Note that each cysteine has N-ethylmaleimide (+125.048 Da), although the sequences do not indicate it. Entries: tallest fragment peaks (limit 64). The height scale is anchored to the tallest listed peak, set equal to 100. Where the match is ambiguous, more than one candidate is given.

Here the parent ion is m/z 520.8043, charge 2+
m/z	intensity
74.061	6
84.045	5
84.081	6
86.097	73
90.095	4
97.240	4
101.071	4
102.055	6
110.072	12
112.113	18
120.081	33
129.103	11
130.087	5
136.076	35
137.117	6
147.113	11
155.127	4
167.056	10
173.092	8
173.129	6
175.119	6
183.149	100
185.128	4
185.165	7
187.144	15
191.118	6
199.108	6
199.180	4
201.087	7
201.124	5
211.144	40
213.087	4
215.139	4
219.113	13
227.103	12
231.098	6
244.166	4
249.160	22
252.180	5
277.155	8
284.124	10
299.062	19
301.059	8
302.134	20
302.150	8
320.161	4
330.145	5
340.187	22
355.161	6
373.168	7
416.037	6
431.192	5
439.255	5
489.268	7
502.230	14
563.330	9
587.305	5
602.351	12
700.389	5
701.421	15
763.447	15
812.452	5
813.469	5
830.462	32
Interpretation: (+26.02)-ALEVLDQVK
Estimated confidence: likely, 80%
Also possible: something unlisted - long shot, 20%
Annotated peaks:
  84.045 Imm-E-H2O
  84.081 Imm-K-NH3
  86.097 Imm-L/I
  101.071 Imm-Q
  102.055 Imm-E
  129.103 y1-H2O
  130.087 y1-NH3
  147.113 y1
  183.149 a2
  211.144 b2
  340.187 b3
  439.255 b4
  489.268 y4
  602.351 y5
  701.421 y6
  812.452 y7-H2O
  830.462 y7

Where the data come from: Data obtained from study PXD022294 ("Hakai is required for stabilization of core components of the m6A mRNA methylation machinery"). The biological source of the sample is Drosophila melanogaster. Conditions of this sample: strain: S2R+; material: cells; silac mix: Hakai knockdown (heavy) vs lacZ control knockdown (light), forward. Enzymatic digestion was performed using trypsin. Measured on Q Exactive Plus (HCD).